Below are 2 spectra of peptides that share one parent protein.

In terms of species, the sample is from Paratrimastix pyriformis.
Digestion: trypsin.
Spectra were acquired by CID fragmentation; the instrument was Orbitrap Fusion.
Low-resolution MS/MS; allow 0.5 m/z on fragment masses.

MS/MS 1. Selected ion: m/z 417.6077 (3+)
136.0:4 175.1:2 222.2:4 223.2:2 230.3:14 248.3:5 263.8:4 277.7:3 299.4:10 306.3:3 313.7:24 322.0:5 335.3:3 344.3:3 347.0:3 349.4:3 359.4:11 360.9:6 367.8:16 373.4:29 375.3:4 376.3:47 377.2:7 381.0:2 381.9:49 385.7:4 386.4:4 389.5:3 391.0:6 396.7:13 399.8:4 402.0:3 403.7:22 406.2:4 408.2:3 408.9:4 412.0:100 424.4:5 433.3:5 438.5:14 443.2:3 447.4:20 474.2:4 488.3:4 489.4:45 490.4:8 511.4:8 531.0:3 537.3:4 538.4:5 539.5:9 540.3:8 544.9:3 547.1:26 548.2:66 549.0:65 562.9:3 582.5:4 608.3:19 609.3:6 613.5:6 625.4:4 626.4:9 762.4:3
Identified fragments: 376.3 -> y1+, 489.4 -> y2+, 626.4 -> y3+, 349.4 -> y4++, 433.3 -> y6++, 386.4 -> b1+, 625.4 -> b4+, 762.4 -> b5+, 381.9 -> b5++, 438.5 -> b6++, 359.4 -> y1-NH3+, 313.7 -> b4++ or y3++, 608.3 -> y3-H2O+ or b4-NH3+, 412.0 -> precursor-H2O+++, 377.2 -> y1+ isotope, 490.4 -> y2+ isotope
Peptide: (tmt)-RPAAHIK(tmt)
Probability correct: 98%

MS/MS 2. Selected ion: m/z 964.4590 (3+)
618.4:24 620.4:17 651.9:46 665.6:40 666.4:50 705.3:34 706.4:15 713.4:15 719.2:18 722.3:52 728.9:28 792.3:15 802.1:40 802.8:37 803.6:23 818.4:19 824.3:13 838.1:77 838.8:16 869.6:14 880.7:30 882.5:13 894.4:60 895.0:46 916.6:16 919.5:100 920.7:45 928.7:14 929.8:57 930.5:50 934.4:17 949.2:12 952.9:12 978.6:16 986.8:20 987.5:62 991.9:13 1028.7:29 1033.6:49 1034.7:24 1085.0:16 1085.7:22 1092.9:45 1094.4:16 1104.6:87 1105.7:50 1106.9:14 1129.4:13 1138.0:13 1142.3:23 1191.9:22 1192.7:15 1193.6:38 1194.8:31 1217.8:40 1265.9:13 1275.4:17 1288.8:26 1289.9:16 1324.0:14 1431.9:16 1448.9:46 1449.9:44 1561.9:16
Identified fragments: 818.4 -> y7+, 1104.6 -> y10+, 1217.8 -> y11+, 1288.8 -> y12+, 1448.9 -> y13+, 1561.9 -> y14+, 1193.6 -> b8+, 802.8 -> b11++, 838.1 -> b12++, 894.4 -> b13++, 1094.4 -> b17++, 1324.0 -> b21++, 1431.9 -> y13-NH3+, 1028.7 -> b16-H2O++, 618.4 -> b3+ or y5+, 919.5 -> b5+ or y8+, 929.8 -> b14++ or y16++, 1033.6 -> b7+ or y9+, 1138.0 -> y20++ or b18++, 1105.7 -> y10+ isotope, 1289.9 -> y12+ isotope, 1449.9 -> y13+ isotope
Peptide: (tmt)-DWSWDGGC(cam)HIC(cam)AIANTISMLQAR
Probability correct: 99%

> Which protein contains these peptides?
Ribosome production factor 1 (PAPYR_6219, A0ABQ8UI52).

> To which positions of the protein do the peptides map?
DWSWDGGCHICAIANTISMLQAR (742-764), RPAAHIK (1176-1182).

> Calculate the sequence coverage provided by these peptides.
Coverage: 30 of 1488 residues, 2%.